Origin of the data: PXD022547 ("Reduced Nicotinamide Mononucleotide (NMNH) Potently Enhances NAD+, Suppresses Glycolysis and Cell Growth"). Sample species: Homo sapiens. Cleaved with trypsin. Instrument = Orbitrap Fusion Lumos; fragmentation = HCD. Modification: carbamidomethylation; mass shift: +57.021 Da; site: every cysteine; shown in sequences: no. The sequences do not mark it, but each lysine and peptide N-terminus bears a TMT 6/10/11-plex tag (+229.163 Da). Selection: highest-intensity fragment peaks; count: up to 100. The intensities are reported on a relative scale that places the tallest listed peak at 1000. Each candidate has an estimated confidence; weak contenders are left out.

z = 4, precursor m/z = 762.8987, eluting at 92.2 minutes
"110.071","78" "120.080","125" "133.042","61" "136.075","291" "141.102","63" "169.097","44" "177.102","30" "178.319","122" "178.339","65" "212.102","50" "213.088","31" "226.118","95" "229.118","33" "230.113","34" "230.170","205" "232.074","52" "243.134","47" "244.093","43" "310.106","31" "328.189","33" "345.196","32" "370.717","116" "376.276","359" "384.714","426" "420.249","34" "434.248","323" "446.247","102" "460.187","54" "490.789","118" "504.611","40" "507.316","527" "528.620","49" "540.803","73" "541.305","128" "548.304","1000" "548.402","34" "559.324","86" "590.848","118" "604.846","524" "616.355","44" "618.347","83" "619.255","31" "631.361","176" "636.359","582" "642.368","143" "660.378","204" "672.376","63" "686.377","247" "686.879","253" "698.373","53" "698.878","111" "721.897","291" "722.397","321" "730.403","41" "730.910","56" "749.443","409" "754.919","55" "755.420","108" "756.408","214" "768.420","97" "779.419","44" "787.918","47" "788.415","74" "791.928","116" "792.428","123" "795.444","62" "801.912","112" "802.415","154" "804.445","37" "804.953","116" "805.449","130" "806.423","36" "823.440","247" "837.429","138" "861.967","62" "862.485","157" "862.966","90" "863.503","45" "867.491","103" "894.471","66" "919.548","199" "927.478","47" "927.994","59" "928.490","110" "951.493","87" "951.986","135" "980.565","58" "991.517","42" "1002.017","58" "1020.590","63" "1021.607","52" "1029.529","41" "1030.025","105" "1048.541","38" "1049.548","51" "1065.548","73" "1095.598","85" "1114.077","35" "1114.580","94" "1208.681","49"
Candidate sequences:
- TDITYPAGFMDVISIDKTGENFR, probability 0.90
Modified residues: only the fixed ones | Molecular formula: C131[13C]8H216N30[15N]2O42S | Share of listed intensity explained: 15% | Backbone bonds with an ion: 12 of 22 | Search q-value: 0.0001 | Species: Homo sapiens | Measured neutral mass: 3047.566 Da | Order taken from the database: T1-D2, P6-A7, S14-D16, K17-R23
Matched peaks:
Imm-F: 120.080
Imm-Y: 136.075
intact tag: 230.170
b2: 446.247
y7²⁺: 540.803
b3: 559.324
b4-H2O: 642.368
b4: 660.378
y10²⁺: 698.373
y11²⁺: 754.919
y12-H2O²⁺: 795.444
y12²⁺: 804.445
b5: 823.440
y13²⁺: 861.967
y14²⁺: 927.478
b7: 991.517
y16²⁺: 1029.529
b8: 1048.541
Looks chimeric with: AATTGHVIDIYACALDQTGLLEMK, charge 4, m/z 763.16; its peaks: y1 376.276, y2 507.316, b5 631.361, y3 636.359, y4 749.443, b6 768.420, b7 867.491, y6 919.548, b8 980.565, y7 1020.590, b9 1095.598, b10 1208.681